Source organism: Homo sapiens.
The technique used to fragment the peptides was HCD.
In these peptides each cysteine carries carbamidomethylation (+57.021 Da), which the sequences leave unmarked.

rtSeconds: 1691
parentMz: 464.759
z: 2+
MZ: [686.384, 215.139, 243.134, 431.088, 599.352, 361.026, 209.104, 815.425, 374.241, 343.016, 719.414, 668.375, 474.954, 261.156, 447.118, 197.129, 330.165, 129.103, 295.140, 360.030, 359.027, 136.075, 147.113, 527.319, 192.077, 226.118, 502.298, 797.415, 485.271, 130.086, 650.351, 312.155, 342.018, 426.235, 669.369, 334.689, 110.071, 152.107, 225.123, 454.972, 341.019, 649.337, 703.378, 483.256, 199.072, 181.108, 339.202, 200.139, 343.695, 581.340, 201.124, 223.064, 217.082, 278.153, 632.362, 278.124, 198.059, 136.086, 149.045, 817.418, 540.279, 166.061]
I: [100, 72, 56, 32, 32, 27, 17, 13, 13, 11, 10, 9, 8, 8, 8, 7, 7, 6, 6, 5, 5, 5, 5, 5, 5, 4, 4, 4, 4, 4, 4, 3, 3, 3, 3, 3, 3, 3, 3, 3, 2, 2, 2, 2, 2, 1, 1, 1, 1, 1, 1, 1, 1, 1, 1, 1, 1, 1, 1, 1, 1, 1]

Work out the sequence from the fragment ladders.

Precursor: m/z 464.759; charge: 2+; neutral mass: 927.503 Da.

y-ion ladder, read starting at the C-terminus, from H2O plus a proton (19.018):
y1 147.113: +128.095 = K
y? 261.156: +114.043 = maybe N, or G + G
y? 374.241: +113.085 = L/I
y? 502.298: +128.057 = Q
y? 599.352: +97.054 = P
y? 686.384: +87.032 = S
y? 815.425: +129.041 = E
Mass difference, last y ion to MH+: 113.09 = L/I

b ladder as read from the N-terminus, with a proton (1.007) as the base:
b2 243.134: +242.127 = a gap (could be E + L/I, or K + N, in either order)
b3 330.165: +87.031 = S

Sequence with mass gaps: LESPQL[114.043 Da]K. Mass does not tell L from I, so L stands for either.

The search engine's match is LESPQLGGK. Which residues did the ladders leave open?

The gap of 114.043 is GG, calculated 114.043.
Peptide mass: 927.503 Da (calculated).

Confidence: confident
Peak annotations:
| m/z | ion |
|---|---|
| 129.10 | y1-H2O |
| 130.09 | y1-NH3 |
| 147.11 | y1 |
| 199.07 | internal ES-H2O |
| 215.14 | a2 |
| 217.08 | internal ES |
| 225.12 | b2-H2O |
| 226.12 | internal PQ |
| 243.13 | b2 |
| 261.16 | y3 |
| 312.16 | b3-H2O |
| 330.17 | b3 |
| 334.69 | y7-H2O++ |
| 339.20 | internal PQL |
| 343.70 | y7++ |
| 374.24 | y4 |
| 426.24 | internal SPQL |
| 485.27 | y5-NH3 |
| 502.30 | y5 |
| 599.35 | y6 |
| 650.35 | b6-H2O |
| 668.38 | y7-H2O |
| 686.38 | y7 |
| 797.42 | y8-H2O |
| 815.43 | y8 |